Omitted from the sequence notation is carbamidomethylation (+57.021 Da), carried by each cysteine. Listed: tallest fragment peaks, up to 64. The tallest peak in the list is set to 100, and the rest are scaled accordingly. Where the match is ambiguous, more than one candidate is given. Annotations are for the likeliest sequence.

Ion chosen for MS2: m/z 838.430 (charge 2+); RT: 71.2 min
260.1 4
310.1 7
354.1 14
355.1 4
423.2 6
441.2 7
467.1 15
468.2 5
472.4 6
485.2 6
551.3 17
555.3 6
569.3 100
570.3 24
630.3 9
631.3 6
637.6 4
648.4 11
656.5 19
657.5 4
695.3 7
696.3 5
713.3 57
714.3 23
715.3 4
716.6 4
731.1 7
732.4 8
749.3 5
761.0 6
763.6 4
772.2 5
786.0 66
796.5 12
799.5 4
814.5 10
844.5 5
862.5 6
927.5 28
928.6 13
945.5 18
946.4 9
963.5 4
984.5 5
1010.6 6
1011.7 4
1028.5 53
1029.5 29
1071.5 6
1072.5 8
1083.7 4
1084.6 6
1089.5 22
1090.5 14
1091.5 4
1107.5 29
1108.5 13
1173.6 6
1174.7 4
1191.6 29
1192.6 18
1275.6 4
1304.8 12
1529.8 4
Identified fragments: 260.1 -> y2; 354.1 -> b3-H2O; 467.1 -> b4-H2O; 472.4 -> y4; 485.2 -> b4; 551.3 -> y5-H2O; 569.3 -> y5; 570.3 -> y5 iso1; 630.3 -> b5-H2O; 648.4 -> b5; 656.5 -> y6; 657.5 -> y6 iso1; 695.3 -> y7-H2O; 713.3 -> y7; 714.3 -> y7 iso1; 732.4 -> b6-NH3; 749.3 -> b6; 796.5 -> y8-H2O; 814.5 -> y8; 844.5 -> b7-H2O; 862.5 -> b7; 927.5 -> y9; 928.6 -> y9 iso1; 945.5 -> b8-H2O; 963.5 -> b8; 1010.6 -> y10-H2O; 1011.7 -> y10-H2O iso1; 1028.5 -> y10; 1029.5 -> y10 iso1; 1089.5 -> b10-H2O; 1107.5 -> b10; 1108.5 -> b10 iso1; 1173.6 -> y11-H2O; 1174.7 -> y11-H2O iso1; 1191.6 -> y11; 1192.6 -> y11 iso1; 1304.8 -> y12
Likeliest peptide: ENQLYTITGSPPDLK (99%)
Elemental formula: C74H118N18O26 | Theoretical neutral mass: 1674.8465 Da | Backbone bonds with an ion: 10 of 14 | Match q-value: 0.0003 | Precursor neutral mass: 1674.845 Da | Stretches of unproven order: E1-Q3, P12-D13, L14-K15

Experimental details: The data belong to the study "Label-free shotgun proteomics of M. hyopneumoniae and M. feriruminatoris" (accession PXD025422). Species listed for the study: Mesomycoplasma hyopneumoniae 232 and Mycoplasma feriruminatoris. Whole-proteome label-free shotgun comparison of a slow-growing mycoplasma (M. hyopneumoniae) and a fast-growing one (M. feriruminatoris) to study proteome features linked to growth rate. Cells of each species were grown in their own medium, lysed with urea or SDS buffer, with two biological replicates per condition and species. The sample: strain: 232; material: cells; medium: Hayflick medium without glucose with 0.5% sodium pyruvate; time: 48 h growth. Digestion enzyme: trypsin. Measured on LTQ Orbitrap Velos (CID). Fragment masses are of low resolution, good to about 0.5 m/z.